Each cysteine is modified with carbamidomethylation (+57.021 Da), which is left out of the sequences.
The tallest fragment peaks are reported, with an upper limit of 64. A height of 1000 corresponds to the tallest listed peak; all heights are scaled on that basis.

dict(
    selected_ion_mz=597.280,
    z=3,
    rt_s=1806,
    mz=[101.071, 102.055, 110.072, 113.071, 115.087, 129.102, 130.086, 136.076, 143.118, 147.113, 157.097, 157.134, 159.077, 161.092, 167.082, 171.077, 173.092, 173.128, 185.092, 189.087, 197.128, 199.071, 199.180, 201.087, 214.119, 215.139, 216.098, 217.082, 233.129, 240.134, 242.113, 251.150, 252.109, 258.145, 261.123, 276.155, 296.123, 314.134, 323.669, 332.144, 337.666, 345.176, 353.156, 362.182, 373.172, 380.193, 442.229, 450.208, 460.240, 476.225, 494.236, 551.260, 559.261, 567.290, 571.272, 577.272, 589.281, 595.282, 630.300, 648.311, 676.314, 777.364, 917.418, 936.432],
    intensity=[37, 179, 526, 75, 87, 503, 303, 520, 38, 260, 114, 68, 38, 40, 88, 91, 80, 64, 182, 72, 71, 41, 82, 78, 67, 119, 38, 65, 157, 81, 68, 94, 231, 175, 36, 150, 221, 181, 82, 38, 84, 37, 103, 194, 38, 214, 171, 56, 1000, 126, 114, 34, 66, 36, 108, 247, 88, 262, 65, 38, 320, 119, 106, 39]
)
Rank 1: ELHNTPYGTTSEPSEK
Estimated probability: 0.99
Formula: C76H116N20O30 | Calculated monoisotopic mass: 1788.8166 Da | Share of listed intensity explained: 87% | Cleavages seen: 9 of 15 | Source protein: BTB/POZ domain-containing protein KCTD5 (Kctd5, Q8VC57) | Species: Mus musculus | Order not shown by the fragments: E1-H3, P6-T9, P13-S14
Assigned peaks:
460.240,y_4
110.072,imm. H
136.076,imm. Y
129.102,y_1-18
676.314,y_6
130.086,y_1-17
595.282,b_5
147.113,y_1
577.272,b_5-18
252.109,internal HN
296.123,internal SEP-18
380.193,b_3
362.182,b_3-18
185.092,internal PS
314.134,internal SEP
102.055,a_1
258.145,y_2-18
442.229,y_4-18
233.129,internal PY-28
276.155,y_2
476.225,b_4-18
215.139,a_2
777.364,y_7
157.097,internal PS-28
494.236,b_4
571.272,y_5-18
917.418,y_9-18
353.156,internal HNT
251.150,internal LH
171.077,internal TS-18
167.082,internal PS-18
589.281,y_5
337.666,b_6-18^2
173.092,y_3-18^2
189.087,internal TS
217.082,internal SE
450.208,internal HNTP
199.071,internal SE-18
161.092,internal TS-28
159.077,internal GT
216.098,internal NT
345.176,y_3-18
567.290,a_5
261.123,internal PY

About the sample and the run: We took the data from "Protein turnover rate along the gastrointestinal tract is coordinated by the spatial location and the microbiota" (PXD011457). organism=Mus musculus. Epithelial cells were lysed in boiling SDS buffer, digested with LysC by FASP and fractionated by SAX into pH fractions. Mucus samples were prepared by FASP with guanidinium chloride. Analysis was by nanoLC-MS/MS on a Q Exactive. Sample conditions: fraction: SAX fraction pH 11. The data were collected using HCD fragmentation.